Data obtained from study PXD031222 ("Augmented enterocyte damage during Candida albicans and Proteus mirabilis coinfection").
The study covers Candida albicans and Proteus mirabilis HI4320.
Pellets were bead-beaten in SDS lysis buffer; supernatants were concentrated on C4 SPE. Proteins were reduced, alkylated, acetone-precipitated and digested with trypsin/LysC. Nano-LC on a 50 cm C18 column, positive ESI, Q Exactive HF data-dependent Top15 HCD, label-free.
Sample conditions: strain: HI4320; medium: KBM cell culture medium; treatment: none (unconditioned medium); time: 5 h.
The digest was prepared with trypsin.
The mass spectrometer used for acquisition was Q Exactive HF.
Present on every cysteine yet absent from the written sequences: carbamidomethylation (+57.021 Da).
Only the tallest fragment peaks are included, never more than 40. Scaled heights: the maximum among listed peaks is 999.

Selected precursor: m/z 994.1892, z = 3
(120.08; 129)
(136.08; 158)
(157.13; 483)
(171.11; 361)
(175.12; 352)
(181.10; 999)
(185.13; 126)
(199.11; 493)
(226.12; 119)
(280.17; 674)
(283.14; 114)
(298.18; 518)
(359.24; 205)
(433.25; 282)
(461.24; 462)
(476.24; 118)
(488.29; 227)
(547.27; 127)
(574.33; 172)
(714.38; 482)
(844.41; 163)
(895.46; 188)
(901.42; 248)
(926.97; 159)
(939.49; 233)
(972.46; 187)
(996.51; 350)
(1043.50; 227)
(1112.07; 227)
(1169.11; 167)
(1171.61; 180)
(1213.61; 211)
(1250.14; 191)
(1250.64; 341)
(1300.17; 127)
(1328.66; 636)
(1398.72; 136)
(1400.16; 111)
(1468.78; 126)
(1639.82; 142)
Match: AIPTVYILQEGRPVDGFQGPQPEEAIR
Assignment confidence: fairly high, 90%
Modifications: none | Mass error: +0.1 ppm | Explained intensity: 78% | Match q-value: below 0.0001 | Species: Proteus mirabilis | Stretches of unproven order: A1-I2, P3-V5, Y6-I7, L8-E10, G11-R12, P13-D15, G16-Q18, P20-Q21, P22-E23, A25-I26
Interpreted peaks: 175.12 is y1, 359.24 is y3, 488.29 is y4, 714.38 is y6, 939.49 is y8, 996.51 is y9, 1328.66 is y12, 1639.82 is y15, 926.97 is y17^2, 1112.07 is y20^2, 1250.14 is y22^2, 1398.72 is y25^2, 185.13 is b2, 461.24 is y8-18^2, 157.13 is a2, 171.11 is int(PT-28), 181.10 is int(PT-18), 199.11 is int(PT), 226.12 is int(PQ), 280.17 is int(PTV-18), 283.14 is int(QGP), 298.18 is int(PTV), 574.33 is int(PTVYI), 120.08 is imm(F), 136.08 is imm(Y), 1250.64 is y22^2 iso1
Likely co-fragmented peptide: FGVSAAAAVAVAAGPAEAAEEK (2+, m/z 994.01): 476.24 is y4, 844.41 is y8, 901.42 is y9, 972.46 is y10, 1043.50 is y11, 1213.61 is y13